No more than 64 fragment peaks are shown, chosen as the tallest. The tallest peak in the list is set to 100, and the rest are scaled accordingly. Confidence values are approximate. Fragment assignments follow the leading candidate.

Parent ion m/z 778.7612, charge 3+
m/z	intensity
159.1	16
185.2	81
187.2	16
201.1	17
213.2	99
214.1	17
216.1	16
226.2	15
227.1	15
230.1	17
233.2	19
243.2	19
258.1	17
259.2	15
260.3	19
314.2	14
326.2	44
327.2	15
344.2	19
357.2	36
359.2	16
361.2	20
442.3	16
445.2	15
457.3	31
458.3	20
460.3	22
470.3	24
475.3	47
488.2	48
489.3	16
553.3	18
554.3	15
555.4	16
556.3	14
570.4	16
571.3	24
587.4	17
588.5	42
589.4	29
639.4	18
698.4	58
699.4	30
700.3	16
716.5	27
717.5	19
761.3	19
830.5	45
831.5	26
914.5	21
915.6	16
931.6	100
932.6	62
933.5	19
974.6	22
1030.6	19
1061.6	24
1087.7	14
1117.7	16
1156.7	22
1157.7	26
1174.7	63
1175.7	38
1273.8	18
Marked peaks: y2 +LK at 260.3; y3 +T at 361.2; y4 +N at 475.3; y5 +L at 588.5; y6 +Q at 716.5; y7 +N at 830.5; y8 +T at 931.6; y9 +V at 1030.6; y10 +S at 1117.7; y11 +G at 1174.7; y12 +V at 1273.8; b2 +VL at 213.2; b3 +L at 326.2; y2-NH3 at 243.2; y3-NH3 at 344.2; y4-H2O at 457.3; y5-H2O at 570.4; y6-H2O at 698.4; y11-H2O at 1156.7; a2 at 185.2; b8-H2O or y8-NH3 at 914.5; b9 or y19²⁺ at 1061.6; y7+i at 831.5; y11+i at 1175.7
Top hit: VLLFTTQEEVGSVTNQLNTLK
Conf.: high
Elemental formula: C103H172N26O35
Monoisotopic mass: 2333.2478 Da
Mass error: +6.0 ppm
Taxon: Trypanosoma brucei
Precursor neutral mass: 2333.262 Da

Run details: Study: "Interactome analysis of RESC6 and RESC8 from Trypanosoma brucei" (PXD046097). The sample originates from Trypanosoma brucei. The enzyme used for digestion was trypsin. The measurements used Orbitrap Fusion Lumos as the mass spectrometer and HCD for fragmentation. Fragment masses are of low resolution, good to about 0.5 m/z.